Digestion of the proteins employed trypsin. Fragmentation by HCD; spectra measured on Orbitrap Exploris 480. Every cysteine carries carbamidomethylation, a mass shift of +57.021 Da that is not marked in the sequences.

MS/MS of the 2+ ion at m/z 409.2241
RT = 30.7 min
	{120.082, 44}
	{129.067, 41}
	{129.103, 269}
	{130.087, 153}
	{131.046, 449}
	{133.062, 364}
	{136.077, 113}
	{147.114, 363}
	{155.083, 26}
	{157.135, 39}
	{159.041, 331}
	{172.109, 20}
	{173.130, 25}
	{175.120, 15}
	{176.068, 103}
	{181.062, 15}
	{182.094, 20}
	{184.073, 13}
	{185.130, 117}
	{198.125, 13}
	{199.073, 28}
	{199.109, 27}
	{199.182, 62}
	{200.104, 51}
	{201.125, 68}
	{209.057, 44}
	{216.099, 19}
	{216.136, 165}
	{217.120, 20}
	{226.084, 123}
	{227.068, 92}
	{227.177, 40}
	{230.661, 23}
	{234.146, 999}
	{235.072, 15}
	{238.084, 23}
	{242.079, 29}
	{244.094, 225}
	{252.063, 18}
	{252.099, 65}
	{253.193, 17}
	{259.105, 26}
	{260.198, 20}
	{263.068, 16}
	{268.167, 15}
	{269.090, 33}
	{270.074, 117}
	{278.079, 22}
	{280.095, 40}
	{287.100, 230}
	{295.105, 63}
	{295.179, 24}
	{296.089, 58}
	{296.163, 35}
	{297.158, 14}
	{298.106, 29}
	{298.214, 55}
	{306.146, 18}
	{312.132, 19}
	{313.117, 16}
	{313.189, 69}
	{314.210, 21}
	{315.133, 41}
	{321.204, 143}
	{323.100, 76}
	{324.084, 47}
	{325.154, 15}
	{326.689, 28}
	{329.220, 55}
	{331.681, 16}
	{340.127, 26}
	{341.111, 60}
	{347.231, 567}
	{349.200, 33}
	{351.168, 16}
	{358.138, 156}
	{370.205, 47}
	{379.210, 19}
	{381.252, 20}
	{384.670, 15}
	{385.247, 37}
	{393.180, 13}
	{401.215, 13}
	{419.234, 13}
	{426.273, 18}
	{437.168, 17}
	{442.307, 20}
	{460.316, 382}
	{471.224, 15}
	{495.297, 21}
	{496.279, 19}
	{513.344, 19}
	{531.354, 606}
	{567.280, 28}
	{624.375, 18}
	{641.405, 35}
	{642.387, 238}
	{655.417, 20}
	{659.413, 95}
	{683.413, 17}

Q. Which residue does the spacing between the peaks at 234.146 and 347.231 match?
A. Gap: 113.085 | Match: leucine or isoleucine (L/I) | Residue mass: 113.084

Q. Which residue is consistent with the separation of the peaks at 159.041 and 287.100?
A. gap=128.059; residue=glutamine (Q); residue mass=128.059

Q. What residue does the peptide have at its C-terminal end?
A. Lysine [K].

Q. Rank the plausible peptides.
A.
1) [Carbamyl]-DQALLSK	good, 85%
2) something else	speculative, 15%

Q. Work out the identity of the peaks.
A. 129.103 -> y1-H2O, 130.087 -> y1-NH3, 131.046 -> a1, 147.114 -> y1, 157.135 -> int. AL-CO, 159.041 -> b1, 172.109 -> int. QA-CO, 173.130 -> int. LS-CO, 185.130 -> int. AL, 199.182 -> int. LL-CO, 200.104 -> int. QA, 201.125 -> int. LS, 216.136 -> y2-H2O, 217.120 -> y2-NH3, 227.177 -> int. LL, 230.661 -> y4^2, 234.146 -> y2, 259.105 -> a2, 269.090 -> b2-H2O, 270.074 -> b2-NH3, 287.100 -> b2, 298.214 -> int. ALL, 313.189 -> int. QAL, 314.210 -> int. LLS, 321.204 -> y6-H2O^2, 329.220 -> y3-H2O, 340.127 -> b3-H2O, 341.111 -> b3-NH3, 347.231 -> y3, 358.138 -> b3, 385.247 -> int. ALLS, 426.273 -> int. QALL, 442.307 -> y4-H2O, 460.316 -> y4, 471.224 -> b4, 513.344 -> y5-H2O, 531.354 -> y5, 567.280 -> b5-NH3, 641.405 -> y6-H2O, 642.387 -> y6-NH3, 659.413 -> y6

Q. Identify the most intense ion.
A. The signal at m/z 234.146 corresponds to y2, namely the last 2 residues (SK), charge 1+.

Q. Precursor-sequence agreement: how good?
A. Compared with the calculated m/z (409.2243), the error amounts to -0.6 ppm.

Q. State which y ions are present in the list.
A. y1, y2, y3, y4, y5 and y6.